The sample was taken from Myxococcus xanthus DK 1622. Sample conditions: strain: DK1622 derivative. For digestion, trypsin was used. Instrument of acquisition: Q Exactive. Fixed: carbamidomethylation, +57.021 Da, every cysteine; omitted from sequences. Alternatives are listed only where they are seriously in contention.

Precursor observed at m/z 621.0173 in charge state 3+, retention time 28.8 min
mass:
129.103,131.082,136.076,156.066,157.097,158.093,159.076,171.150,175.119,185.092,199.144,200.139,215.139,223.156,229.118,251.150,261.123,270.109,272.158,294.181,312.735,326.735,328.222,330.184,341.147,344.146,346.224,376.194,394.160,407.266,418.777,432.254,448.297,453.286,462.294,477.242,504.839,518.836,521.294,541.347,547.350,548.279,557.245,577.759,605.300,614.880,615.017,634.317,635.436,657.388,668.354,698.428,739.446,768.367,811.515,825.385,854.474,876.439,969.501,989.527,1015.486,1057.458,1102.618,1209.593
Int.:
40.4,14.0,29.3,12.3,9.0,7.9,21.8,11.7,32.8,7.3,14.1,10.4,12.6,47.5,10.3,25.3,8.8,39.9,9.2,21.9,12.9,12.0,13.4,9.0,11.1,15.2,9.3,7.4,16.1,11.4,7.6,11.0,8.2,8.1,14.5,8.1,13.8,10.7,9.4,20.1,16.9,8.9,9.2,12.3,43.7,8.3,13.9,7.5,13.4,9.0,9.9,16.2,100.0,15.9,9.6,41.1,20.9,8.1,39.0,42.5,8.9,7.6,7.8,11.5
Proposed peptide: RRLIIPSSLGYGATGSGR
Assignment confidence: 99%
Chemical formula: C80H137N27O24
Bonds covered: 10 of 17
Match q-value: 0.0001
Precursor neutral mass: 1860.030 Da
Stretches of unproven order: R1-I5, P6-S7, G15-G17
Fragment ions: 136.076 [imm. Y], 158.093 [y1-17], 175.119 [y1], 326.735 [b5^2], 376.194 [y4], 418.777 [b7^2], 453.286 [b8-18^2], 462.294 [b8^2], 477.242 [y5], 518.836 [b9^2], 547.350 [b10^2], 548.279 [y6], 605.300 [y7], 615.017 [parent-18^3], 635.436 [b5-17], 657.388 [b12^2], 768.367 [y8], 825.385 [y9], 1209.593 [y13]